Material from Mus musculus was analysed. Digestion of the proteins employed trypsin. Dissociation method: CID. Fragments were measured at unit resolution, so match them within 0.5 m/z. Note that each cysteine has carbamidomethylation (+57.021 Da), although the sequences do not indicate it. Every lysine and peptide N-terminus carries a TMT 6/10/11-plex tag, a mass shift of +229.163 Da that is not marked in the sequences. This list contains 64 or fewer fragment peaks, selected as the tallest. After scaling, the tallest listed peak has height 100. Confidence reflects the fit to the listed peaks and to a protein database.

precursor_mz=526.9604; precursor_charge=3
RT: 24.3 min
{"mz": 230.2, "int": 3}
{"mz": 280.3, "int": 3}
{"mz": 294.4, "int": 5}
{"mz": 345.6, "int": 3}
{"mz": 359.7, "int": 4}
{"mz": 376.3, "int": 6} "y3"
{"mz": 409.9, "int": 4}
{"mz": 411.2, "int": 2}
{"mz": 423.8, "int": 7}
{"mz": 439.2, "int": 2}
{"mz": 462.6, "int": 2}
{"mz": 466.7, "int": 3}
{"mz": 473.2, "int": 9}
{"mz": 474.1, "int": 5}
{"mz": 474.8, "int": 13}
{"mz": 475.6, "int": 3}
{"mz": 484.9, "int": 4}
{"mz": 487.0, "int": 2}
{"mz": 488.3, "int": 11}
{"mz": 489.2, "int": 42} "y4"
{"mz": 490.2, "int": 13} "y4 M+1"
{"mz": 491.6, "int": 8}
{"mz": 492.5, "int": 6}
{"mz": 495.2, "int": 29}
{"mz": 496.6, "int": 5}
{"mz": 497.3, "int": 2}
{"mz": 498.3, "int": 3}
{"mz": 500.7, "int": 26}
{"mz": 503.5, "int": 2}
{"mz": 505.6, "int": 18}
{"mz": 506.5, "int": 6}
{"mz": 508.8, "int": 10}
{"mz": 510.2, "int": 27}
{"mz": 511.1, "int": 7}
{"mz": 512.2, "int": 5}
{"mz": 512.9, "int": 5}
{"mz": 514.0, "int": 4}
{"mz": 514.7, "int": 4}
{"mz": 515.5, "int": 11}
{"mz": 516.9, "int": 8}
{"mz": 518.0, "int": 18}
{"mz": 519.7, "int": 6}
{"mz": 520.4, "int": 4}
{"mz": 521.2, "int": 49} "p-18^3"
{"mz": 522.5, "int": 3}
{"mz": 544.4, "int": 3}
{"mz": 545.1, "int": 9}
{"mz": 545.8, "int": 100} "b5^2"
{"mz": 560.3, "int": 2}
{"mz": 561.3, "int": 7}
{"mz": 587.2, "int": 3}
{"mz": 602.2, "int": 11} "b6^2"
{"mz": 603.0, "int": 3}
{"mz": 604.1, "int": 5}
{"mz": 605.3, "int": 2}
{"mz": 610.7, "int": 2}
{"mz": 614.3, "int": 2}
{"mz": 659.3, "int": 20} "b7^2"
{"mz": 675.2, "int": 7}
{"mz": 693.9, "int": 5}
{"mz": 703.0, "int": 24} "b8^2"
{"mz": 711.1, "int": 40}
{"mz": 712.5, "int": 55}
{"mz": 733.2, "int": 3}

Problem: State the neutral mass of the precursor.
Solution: It comes to 1577.859 Da, via (m/z − 1.00728) × 3.

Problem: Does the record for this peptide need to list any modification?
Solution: No, there is none to report.

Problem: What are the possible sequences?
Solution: KMQEDLNSR (high)

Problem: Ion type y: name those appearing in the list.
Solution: y3 and y4.

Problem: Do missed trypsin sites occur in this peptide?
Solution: 1, after K1.

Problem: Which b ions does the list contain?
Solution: b5, b6, b7 and b8.